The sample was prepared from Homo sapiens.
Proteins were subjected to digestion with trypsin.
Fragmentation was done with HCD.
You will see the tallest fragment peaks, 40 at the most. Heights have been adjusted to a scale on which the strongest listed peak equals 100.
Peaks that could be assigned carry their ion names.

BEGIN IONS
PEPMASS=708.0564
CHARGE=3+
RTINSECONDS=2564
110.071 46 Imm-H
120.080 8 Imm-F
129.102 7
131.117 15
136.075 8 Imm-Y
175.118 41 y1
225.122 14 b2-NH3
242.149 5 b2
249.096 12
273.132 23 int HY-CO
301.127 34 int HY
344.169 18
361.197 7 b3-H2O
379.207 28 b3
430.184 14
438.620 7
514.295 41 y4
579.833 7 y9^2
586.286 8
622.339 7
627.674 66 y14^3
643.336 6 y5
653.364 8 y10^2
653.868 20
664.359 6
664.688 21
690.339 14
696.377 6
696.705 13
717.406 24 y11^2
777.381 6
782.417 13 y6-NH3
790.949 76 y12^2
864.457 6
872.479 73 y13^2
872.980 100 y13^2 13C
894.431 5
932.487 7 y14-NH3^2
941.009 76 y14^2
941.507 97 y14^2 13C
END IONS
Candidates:
  LQHYFKFLFVREPLER [99%]
Mods: none
Theoretical neutral mass: 2121.1524 Da
Error: -2.4 ppm
Intensity explained: 82%
Protein's organism: Homo sapiens
Neutral mass: 2121.147 Da
Order taken from the database: L1-Q2, L8-R11, P13-E15